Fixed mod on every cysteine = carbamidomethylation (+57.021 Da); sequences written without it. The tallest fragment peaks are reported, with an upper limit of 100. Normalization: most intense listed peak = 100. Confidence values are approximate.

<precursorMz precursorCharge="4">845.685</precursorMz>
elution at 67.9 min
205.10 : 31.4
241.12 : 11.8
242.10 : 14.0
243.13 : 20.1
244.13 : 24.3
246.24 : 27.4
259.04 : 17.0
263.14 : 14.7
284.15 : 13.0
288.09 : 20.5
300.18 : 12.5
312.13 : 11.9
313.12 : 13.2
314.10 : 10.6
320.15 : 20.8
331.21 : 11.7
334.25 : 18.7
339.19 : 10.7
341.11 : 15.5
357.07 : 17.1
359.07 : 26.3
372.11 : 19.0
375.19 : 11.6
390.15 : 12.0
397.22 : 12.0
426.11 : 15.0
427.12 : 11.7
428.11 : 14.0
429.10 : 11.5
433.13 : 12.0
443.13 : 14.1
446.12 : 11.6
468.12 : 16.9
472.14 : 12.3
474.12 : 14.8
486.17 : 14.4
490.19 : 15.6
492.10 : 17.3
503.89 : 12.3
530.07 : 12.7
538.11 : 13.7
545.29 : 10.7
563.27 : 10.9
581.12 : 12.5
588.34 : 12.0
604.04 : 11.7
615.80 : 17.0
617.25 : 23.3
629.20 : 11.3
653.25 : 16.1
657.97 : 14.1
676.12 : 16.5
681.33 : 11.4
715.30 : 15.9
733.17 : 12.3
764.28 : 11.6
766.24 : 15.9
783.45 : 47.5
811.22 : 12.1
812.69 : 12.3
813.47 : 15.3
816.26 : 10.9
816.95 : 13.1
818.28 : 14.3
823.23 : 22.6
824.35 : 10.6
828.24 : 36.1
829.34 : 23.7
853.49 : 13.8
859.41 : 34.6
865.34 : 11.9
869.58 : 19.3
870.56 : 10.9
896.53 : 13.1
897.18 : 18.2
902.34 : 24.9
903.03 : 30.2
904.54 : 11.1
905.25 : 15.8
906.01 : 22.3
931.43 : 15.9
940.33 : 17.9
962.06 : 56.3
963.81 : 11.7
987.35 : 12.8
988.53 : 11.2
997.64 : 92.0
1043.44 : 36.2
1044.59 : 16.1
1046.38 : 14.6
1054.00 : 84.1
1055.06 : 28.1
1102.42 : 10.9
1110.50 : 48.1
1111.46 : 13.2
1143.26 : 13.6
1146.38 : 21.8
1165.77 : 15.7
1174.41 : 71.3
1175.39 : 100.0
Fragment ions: 246.24 y2 +AR, 375.19 y3 +E, 617.25 y5 +LE, 931.43 y8 +EGK, 1046.38 y9 +D, 1175.39 y10 +E, 905.25 y15^2, 1054.00 y18^2 +IAL, 1110.50 y19^2 +I, 1174.41 y21^2 +GA, 783.45 y21^3, 859.41 y23^3 +EV, 205.10 b2 +GF, 320.15 b3 +D, 492.10 b5 +GD, 563.27 b6 +A, 474.12 b5-18, 869.58 y14^2 or b18-18^2
Hits:
* GFDGDALEEVGAIIALALK[Butyryl]NHEDEGKLEEAR (leaning)

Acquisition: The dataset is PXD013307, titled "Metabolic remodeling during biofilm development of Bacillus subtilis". Source organism: Bacillus subtilis subsp. subtilis NCIB 3610 = ATCC 6051 = DSM 10. Recorded for this sample: strain: NCIB 3610; material: pellicle biofilm cells; time: 28 h. Proteins were digested with trypsin. Ions fragmented via HCD. MS2 resolution: low (0.5 m/z tolerance).